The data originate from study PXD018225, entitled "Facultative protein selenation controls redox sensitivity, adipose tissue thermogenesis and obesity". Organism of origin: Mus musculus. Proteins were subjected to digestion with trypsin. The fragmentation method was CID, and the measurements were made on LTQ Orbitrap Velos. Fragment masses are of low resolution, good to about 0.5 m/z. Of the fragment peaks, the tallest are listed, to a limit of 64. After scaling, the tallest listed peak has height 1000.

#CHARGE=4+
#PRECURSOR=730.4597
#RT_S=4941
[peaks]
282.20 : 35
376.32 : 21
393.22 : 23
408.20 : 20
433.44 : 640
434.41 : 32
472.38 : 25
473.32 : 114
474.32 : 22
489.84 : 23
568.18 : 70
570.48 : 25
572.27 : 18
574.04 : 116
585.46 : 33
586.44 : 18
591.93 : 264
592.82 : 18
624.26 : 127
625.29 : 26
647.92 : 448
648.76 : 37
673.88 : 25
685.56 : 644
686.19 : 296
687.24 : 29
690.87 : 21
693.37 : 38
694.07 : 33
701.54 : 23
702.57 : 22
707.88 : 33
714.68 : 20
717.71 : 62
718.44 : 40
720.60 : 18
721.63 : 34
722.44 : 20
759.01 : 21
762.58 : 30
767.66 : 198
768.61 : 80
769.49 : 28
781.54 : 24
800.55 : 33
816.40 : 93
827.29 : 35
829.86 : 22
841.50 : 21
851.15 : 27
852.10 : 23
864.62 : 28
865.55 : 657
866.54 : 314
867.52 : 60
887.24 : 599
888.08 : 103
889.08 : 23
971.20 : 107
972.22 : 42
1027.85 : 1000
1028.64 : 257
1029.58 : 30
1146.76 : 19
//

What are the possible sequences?
(tmt)-LK(tmt)AEPAAPPVTPAAPALPPVVPK(tmt)
Estimated confidence: high

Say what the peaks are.
376.32: y1
433.44: y6++
473.32: y2
474.32: y2 13C
574.04: y9++
767.66: b11++
816.40: b12++
865.55: y6
866.54: y6 13C
887.24: b14++
971.20: b16++
1027.85: b17++
1146.76: y9

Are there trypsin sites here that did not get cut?
1, after K2.

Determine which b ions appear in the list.
b11, b12, b14, b16 and b17.

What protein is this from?
Protein PRRC2A (Prrc2a, Q7TSC1), residues 502 to 524.